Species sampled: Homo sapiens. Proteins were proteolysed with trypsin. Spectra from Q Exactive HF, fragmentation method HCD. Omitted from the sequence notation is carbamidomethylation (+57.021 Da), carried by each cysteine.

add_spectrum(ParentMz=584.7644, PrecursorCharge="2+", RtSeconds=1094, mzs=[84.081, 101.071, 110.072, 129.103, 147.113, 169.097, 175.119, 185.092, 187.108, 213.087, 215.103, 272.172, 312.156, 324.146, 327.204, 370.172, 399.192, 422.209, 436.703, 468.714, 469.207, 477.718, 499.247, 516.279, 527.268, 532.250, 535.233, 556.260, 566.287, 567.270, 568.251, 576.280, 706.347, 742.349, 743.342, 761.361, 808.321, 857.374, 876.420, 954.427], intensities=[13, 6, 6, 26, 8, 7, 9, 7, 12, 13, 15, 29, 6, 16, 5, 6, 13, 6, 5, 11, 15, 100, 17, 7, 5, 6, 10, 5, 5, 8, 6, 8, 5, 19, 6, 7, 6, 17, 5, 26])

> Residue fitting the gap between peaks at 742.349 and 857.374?
That is a gap of 115.025, so it matches aspartate (D) (residue mass 115.027).

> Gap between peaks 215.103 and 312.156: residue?
They sit 97.053 apart, and that matches proline (P) (residue mass 97.053).

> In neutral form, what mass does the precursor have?
Applying (m/z − 1.00728) × 2 yields 1167.514 Da.

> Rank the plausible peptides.
VDPDSQNHEK [very high, 99%]

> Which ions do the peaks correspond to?
  84.081 Imm-K-NH3
  101.071 Imm-Q
  110.072 Imm-H
  129.103 y1-H2O
  147.113 y1
  185.092 int(DP-CO)
  187.108 a2
  213.087 int(DP)
  215.103 b2
  312.156 b3
  468.714 y8-H2O 2+
  469.207 y8-NH3 2+
  477.718 y8 2+
  535.233 y9 2+
  742.349 y6
  857.374 y7
  954.427 y8

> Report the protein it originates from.
Isoform 4 of Nucleolar and spindle-associated protein 1 (NUSAP1, Q9BXS6-4), residues 97 to 106.

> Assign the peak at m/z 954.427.
Ion y8 is the peak at m/z 954.427: the last 8 residues (PDSQNHEK), charge 1+.

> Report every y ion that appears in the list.
y1, y6, y7, y8 and y9.